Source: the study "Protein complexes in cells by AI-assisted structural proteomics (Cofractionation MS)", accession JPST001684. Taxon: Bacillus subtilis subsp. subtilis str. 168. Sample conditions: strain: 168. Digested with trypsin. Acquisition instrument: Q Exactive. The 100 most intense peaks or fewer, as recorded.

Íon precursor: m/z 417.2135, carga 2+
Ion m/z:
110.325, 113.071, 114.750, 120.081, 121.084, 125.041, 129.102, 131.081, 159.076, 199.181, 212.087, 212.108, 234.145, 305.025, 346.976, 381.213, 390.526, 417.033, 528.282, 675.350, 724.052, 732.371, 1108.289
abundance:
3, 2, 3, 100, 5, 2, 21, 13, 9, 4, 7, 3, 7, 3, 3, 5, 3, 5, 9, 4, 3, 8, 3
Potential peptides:
1) TGFFFSK (almost certain)
Molecular formula: C42H56N8O10
Precursor mass error: +0.6 ppm
Share of listed intensity explained: 80%
Backbone bonds with an ion: 5 of 6
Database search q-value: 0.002
From protein: Dynamin-like protein A (dynA, P54159)
Protein's organism: Bacillus subtilis
Fragment assignments:
Imm-F: 120.081
y1-H2O: 129.102
a2: 131.081
y4: 528.282
b2: 159.076
y6: 732.371
y2: 234.145
y3: 381.213
Imm-F 13C: 121.084
y5: 675.350